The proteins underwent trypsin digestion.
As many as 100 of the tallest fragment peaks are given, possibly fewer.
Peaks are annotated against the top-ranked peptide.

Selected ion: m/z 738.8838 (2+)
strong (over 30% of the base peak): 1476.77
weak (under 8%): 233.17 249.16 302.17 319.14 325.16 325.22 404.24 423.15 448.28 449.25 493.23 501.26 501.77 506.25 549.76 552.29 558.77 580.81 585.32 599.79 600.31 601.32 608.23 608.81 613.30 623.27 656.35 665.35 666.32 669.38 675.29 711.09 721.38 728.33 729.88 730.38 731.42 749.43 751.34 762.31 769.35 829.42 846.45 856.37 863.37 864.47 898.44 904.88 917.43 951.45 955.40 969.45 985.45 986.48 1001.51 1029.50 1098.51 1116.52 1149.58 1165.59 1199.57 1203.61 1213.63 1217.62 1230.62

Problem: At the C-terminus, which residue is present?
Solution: Lysine, K.

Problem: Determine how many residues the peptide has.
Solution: Its length is 14 residues.

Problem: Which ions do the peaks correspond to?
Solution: 448.28 = y4 | 749.43 = y7 | 864.47 = y8 | 1001.51 = y9 | 501.26 = y9++ | 608.81 = y12++ | 665.35 = y13++ | 613.30 = b6 | 728.33 = b7 | 1029.50 = b10 | 1116.52 = b11 | 558.77 = b11++ | 731.42 = y7-H2O | 846.45 = y8-H2O | 1199.57 = y12-NH3 | 656.35 = y13-H2O++ | 506.25 = b10-H2O++ | 1098.51 = b11-H2O | 549.76 = b11-H2O++ | 233.17 = a2 | 729.88 = parent-H2O++ | 730.38 = parent-NH3++ | 1476.77 = parent | 501.77 = y9++ isotope

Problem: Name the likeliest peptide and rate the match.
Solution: FLGGTHDSTISLTK, 0.99

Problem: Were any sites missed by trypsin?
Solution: No site was missed.

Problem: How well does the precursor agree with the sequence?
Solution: The deviation from the calculated m/z of 738.8883 is -6.1 ppm.